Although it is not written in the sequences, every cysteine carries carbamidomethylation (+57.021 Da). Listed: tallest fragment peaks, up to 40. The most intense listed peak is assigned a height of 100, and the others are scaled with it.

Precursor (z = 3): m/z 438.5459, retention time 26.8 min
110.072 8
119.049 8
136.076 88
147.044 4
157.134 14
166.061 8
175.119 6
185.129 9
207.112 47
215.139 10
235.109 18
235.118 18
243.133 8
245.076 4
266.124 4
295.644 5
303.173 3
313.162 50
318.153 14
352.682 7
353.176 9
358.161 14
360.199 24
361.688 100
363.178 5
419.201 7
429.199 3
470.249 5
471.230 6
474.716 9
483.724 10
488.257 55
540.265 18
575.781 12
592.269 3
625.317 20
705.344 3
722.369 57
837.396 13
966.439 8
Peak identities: 175.119 (y1+ +R), 360.199 (y3+ +GQ), 488.257 (y4+ +Q), 625.317 (y5+ +H), 313.162 (y5++), 722.369 (y6+ +P), 361.688 (y6++), 837.396 (y7+ +D), 419.201 (y7++), 966.439 (y8+ +E), 483.724 (y8++), 540.265 (y9++ +L), 575.781 (y10++ +A), 235.109 (b2+ +YA), 470.249 (y4-H2O+), 471.230 (y4-NH3+), 705.344 (y6-NH3+), 353.176 (y6-NH3++), 474.716 (y8-H2O++), 207.112 (a2+), 157.134 (internal-AL-CO), 185.129 (internal-AL), 215.139 (internal-LE-CO), 235.118 (internal-PH), 243.133 (internal-LE), 245.076 (internal-ED), 266.124 (internal-HQ), 358.161 (internal-LED), 363.178 (internal-PHQ), 429.199 (internal-ALED), 110.072 (H immonium), 136.076 (Y immonium)
Rank 1: YALEDPHQGQR
Match confidence: 0.99
Next best: none
Modifications: none
Chemical formula: C56H84N18O19
Explained intensity: 93%
Bonds covered: 9 of 10
From protein: Testis-specific Y-encoded-like protein 6 (TSPYL6, Q8N831)
Location: 15-25
Species: Homo sapiens
Precursor neutral mass: 1312.616 Da
Residues the ladder does not order: G9-Q10

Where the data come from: Derived from Homo sapiens. The peptide ions were fragmented by HCD.